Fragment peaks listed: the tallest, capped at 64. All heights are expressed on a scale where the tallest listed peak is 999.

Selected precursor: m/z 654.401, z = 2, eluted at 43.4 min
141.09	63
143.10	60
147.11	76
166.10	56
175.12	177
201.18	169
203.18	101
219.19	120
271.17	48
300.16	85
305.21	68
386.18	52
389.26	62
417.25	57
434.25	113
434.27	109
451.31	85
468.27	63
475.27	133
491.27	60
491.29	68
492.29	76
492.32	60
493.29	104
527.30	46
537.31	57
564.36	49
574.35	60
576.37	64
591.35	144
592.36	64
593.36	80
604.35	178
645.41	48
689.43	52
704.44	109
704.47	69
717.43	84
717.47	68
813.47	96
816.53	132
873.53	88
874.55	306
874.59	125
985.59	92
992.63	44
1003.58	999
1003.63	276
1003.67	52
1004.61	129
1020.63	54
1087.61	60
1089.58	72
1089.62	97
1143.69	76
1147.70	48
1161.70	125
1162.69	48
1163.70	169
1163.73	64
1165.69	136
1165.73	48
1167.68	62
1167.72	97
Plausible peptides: {"[iTRAQ8plex]-EAVLRFIR": "very likely"}
Modifications: an iTRAQ 8-plex tag on the N-terminus
Formula: C53[13C]7H102N17[15N]O14
Calculated monoisotopic mass: 1306.8028 Da
Share of listed intensity explained: 35%
Bond coverage: 6 of 7
Source protein: FERM domain-containing protein (FRMD1, A0ABI7ZX46)
Organism: Felis catus
Residues the ladder does not order: A2-V3
Ions assigned:
mz,ion
175.12,y1
271.17,y2-NH3
305.21,whole tag
434.25,b1
574.35,y4-NH3
576.37,a3
604.35,b3
645.41,precursor-H2O²⁺
704.47,y5
717.43,b4
873.53,b5
874.55,y7
1003.58,b6-NH3
1020.63,b6

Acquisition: The sample under study is from Felis catus. Sample conditions: time: 7 days post-infection. For digestion, trypsin was used. Instrument of acquisition: TripleTOF 5600.